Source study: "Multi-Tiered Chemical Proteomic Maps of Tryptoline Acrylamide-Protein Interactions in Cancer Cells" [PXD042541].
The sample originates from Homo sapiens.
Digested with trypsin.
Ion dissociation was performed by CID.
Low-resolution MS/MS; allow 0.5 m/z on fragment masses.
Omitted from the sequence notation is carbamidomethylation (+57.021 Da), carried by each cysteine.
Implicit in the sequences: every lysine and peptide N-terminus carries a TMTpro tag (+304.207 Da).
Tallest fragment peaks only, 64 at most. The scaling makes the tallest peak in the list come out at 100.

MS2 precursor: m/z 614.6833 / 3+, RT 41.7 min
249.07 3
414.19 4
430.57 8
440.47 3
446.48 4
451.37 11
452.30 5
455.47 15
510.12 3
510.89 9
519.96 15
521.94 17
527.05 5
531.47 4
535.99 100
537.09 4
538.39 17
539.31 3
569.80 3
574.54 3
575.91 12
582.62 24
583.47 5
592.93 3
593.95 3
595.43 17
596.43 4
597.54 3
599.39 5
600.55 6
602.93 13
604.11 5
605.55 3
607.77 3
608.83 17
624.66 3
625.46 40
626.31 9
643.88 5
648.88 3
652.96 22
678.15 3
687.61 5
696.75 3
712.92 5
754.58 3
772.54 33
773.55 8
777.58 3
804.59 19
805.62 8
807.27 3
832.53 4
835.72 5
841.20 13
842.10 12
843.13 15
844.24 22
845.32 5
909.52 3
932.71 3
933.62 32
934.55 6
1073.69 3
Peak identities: 451.37 y1; 455.47 y5++; 510.89 y6-H2O++; 519.96 y6++; 531.47 b2; 535.99 b7++; 538.39 y2; 539.31 y2 M+1; 608.83 parent-H2O+++; 625.46 y3; 626.31 y3 M+1; 652.96 b9++; 712.92 y10++; 754.58 y4-H2O; 772.54 y4; 773.55 y4 M+1; 804.59 b5; 805.62 b5 M+1; 909.52 y5; 933.62 b6; 934.55 b6 M+1
Shortlist:
#1 LISGEEHFSSK: secure, 99%
Intensity explained: 58%; Backbone bonds with an ion: 8 of 10; Protein: DCN1-like protein 5 (DCUN1D5, Q9BTE7); Residues whose order the peaks leave open: S3-E5